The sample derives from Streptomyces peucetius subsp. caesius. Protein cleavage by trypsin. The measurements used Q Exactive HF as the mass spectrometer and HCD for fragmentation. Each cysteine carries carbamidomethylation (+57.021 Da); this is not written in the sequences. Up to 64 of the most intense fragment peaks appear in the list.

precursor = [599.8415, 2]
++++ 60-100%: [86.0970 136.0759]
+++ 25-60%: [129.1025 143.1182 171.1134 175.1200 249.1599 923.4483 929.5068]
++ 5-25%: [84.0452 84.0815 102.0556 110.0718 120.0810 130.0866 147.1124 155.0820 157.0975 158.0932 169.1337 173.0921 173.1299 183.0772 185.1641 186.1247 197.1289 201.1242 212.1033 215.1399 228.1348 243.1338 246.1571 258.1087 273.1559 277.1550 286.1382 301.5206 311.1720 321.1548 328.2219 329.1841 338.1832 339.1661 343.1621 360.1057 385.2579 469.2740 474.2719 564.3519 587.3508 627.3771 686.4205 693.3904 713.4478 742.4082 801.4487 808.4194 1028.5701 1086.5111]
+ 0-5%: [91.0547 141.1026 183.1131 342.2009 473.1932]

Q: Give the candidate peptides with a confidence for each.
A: AVVGADVLVEAR, good

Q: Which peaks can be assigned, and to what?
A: 86.0970 immonium L/I, 143.1182 a2, 175.1200 y1, 929.5068 y9, 171.1134 b2, 1028.5701 y10, 686.4205 y6, 801.4487 y7, 587.3508 y5, 84.0452 immonium E-18, 246.1571 y2, 474.2719 y4, 343.1621 int VGAD, 158.0932 y1-17, 102.0556 immonium E, 228.1348 int VGA, 286.1382 int ADV, 342.2009 int LVE
Probable second peptide in the scan: LYDDELIYR [z=2] - 277.1550 b2, 338.1832 y2, 564.3519 y4, 693.3904 y5, 808.4194 y6, 923.4483 y7, 1086.5111 y8